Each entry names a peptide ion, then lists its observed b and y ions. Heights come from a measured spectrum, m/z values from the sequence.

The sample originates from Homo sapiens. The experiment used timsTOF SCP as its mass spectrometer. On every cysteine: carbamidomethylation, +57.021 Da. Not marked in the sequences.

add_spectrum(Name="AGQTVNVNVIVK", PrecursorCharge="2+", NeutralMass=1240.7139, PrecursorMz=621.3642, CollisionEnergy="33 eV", mz=np.array([257.124, 358.172, 359.265, 457.241, 458.334, 572.377, 671.445, 785.488, 884.556, 985.604]), y=np.array([89, 79, 61, 47, 57, 85, 54, 100, 74, 44]), label=["b_3", "b_4", "y_3", "b_5", "y_4", "y_5", "y_6", "y_7", "y_8", "y_9"])

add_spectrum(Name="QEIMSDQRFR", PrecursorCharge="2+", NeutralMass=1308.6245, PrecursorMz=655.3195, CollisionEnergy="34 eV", mz=np.array([322.187, 371.193, 502.233, 606.347, 704.292, 721.374, 808.406, 988.452, 1052.531, 1135.520]), y=np.array([81, 52, 100, 59, 36, 73, 94, 81, 37, 67]), label=["y_2", "b_3", "b_4", "y_4", "b_6", "y_5", "y_6", "b_8", "y_8", "b_9"])

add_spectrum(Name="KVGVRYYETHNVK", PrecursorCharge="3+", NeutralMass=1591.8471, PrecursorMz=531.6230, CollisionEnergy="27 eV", mz=np.array([548.793, 598.331, 617.322, 654.838, 674.344, 683.349, 723.878, 732.883, 890.437]), y=np.array([100, 92, 49, 97, 70, 77, 43, 72, 54]), label=["b_9++", "y_5", "b_10++", "y_10++", "b_11++", "y_11++", "b_12++", "y_12++", "y_7"])

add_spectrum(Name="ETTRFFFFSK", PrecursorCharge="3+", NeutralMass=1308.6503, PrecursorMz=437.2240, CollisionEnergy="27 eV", mz=np.array([234.145, 381.213, 489.763, 528.282, 540.287, 590.811, 675.350]), y=np.array([84, 92, 68, 69, 43, 100, 16]), label=["y_2", "y_3", "y_7++", "y_4", "y_8++", "y_9++", "y_5"])

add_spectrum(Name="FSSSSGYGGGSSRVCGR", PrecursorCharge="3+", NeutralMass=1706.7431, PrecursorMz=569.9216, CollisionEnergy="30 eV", mz=np.array([322.140, 468.227, 496.738, 553.225, 578.270, 606.781, 650.297, 693.813, 737.329, 780.845, 821.405]), y=np.array([50, 49, 44, 22, 45, 39, 66, 60, 100, 40, 41]), label=["b_3", "y_9++", "y_10++", "b_6", "y_11++", "y_12++", "y_13++", "y_14++", "y_15++", "y_16++", "y_7"])

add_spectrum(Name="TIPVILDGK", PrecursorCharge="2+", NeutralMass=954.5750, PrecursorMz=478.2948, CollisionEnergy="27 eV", mz=np.array([319.161, 432.245, 545.329, 644.398, 741.451]), y=np.array([73, 43, 83, 57, 100]), label=["y_3", "y_4", "y_5", "y_6", "y_7"])

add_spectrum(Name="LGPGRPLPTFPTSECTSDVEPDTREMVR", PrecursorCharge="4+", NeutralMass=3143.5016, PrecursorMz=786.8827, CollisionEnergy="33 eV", mz=np.array([445.266, 691.425, 717.338, 912.399, 1006.438, 1036.594]), y=np.array([45, 51, 86, 73, 100, 74]), label=["b_9++", "b_7", "y_12++", "y_15++", "y_17++", "b_10"])

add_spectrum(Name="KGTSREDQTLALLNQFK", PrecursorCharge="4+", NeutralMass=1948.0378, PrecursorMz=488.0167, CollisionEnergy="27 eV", mz=np.array([294.181, 325.187, 387.691, 422.240, 451.720, 502.244, 524.313, 530.305, 536.283, 558.786, 594.304, 649.367, 650.846, 659.347, 762.451, 774.374, 833.488, 946.572, 1003.480]), y=np.array([66, 57, 80, 52, 59, 100, 35, 40, 92, 30, 56, 32, 32, 35, 45, 39, 23, 40, 18]), label=["y_2", "y_5++", "b_7++", "y_3", "b_8++", "b_9++", "y_9++", "b_5", "y_4", "b_10++", "b_11++", "y_5", "b_12++", "b_6", "y_6", "b_7", "y_7", "y_8", "b_9"])

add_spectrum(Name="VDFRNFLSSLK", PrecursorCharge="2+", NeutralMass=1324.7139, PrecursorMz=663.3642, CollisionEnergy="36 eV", mz=np.array([434.261, 547.345, 632.315, 808.456, 892.468, 979.500, 1179.616]), y=np.array([100, 94, 98, 79, 53, 65, 59]), label=["y_4", "y_5", "b_5", "y_7", "b_7", "b_8", "b_10"])

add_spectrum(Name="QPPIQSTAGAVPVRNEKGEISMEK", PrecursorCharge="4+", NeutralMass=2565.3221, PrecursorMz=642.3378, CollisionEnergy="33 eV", mz=np.array([276.155, 407.196, 436.255, 494.228, 564.314, 607.312, 710.367, 752.394, 758.893, 758.915, 793.376, 808.427, 823.436, 843.946, 872.457, 880.452, 907.975, 921.471, 1002.015, 1066.044]), y=np.array([40, 39, 38, 41, 53, 38, 40, 61, 100, 85, 16, 34, 35, 45, 41, 5, 47, 10, 4, 52]), label=["y_2", "y_3", "b_4", "y_4", "b_5", "y_5", "y_12++", "b_7", "y_13++", "b_15++", "y_7", "y_14++", "b_16++", "y_15++", "y_16++", "b_9", "y_17++", "y_8", "y_19++", "y_20++"])

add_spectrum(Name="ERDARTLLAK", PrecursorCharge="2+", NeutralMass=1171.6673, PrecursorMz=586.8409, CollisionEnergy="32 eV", mz=np.array([286.151, 401.178, 444.318, 628.316, 729.364, 772.504, 887.531]), y=np.array([100, 88, 100, 22, 97, 99, 83]), label=["b_2", "b_3", "y_4", "b_5", "b_6", "y_7", "y_8"])

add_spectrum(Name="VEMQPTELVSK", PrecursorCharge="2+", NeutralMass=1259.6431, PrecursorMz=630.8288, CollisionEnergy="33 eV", mz=np.array([229.118, 234.145, 333.213, 360.159, 446.297, 488.217, 575.340, 585.270, 676.388, 773.440, 815.360, 901.499, 1032.539, 1161.582]), y=np.array([45, 42, 34, 100, 29, 29, 29, 30, 30, 74, 33, 20, 16, 28]), label=["b_2", "y_2", "y_3", "b_3", "y_4", "b_4", "y_5", "b_5", "y_6", "y_7", "b_7", "y_8", "y_9", "y_10"])

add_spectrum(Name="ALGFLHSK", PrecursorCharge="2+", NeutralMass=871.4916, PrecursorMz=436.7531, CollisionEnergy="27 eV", mz=np.array([234.145, 242.150, 371.204, 484.288, 631.356, 639.361, 688.378, 726.393, 801.462]), y=np.array([49, 48, 67, 65, 58, 51, 100, 46, 29]), label=["y_2", "b_3", "y_3", "y_4", "y_5", "b_6", "y_6", "b_7", "y_7"])